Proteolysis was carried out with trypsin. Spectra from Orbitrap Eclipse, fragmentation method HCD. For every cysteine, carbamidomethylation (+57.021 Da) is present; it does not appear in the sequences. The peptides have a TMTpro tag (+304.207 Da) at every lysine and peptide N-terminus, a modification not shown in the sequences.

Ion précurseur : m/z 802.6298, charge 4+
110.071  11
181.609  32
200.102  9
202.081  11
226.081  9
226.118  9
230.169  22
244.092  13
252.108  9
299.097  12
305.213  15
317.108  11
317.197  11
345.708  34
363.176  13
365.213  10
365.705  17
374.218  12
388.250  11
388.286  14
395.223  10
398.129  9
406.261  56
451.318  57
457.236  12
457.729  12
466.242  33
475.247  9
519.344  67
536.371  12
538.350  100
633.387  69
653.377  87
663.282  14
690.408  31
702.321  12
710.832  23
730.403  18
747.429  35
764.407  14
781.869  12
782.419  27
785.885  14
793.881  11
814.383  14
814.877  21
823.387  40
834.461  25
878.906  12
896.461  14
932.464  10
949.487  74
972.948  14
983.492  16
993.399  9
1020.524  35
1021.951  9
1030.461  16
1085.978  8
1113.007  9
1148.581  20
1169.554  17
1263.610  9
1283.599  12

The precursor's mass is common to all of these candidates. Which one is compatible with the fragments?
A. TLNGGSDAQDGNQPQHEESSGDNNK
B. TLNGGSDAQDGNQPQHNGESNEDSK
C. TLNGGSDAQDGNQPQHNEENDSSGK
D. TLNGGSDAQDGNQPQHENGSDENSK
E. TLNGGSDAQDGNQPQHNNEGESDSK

B
Matched b and y ions by option: 16 for A, 23 for B, 17 for C, 20 for D and 19 for E.

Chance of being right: 0.99
Annotation:
110.071: imm H
200.102: internal-AQ
202.081: internal-SN
226.118: internal-QP
244.092: internal-QD
252.108: internal-HN
305.213: intact tag
317.108: internal-GGSD
363.176: internal-PQH
406.261: b1
451.318: y1
519.344: b2
538.350: y2
633.387: b3
653.377: y3
663.282: internal-PQHNGE
690.408: b4
702.321: y10-NH3^2
710.832: y10^2
730.403: b5-NH3
747.429: b5
764.407: y4-H2O
782.419: y4
814.383: y12-H2O^2
814.877: y12-NH3^2
823.387: y12^2
834.461: b6
878.906: y13-NH3^2
896.461: y5
932.464: b7-NH3
949.487: b7
972.948: y15^2
983.492: y6
1020.524: b8
1021.951: y16-NH3^2
1030.461: y16^2
1085.978: y17-NH3^2
1113.007: b19^2
1148.581: b9
1169.554: y8
1263.610: b10
1283.599: y9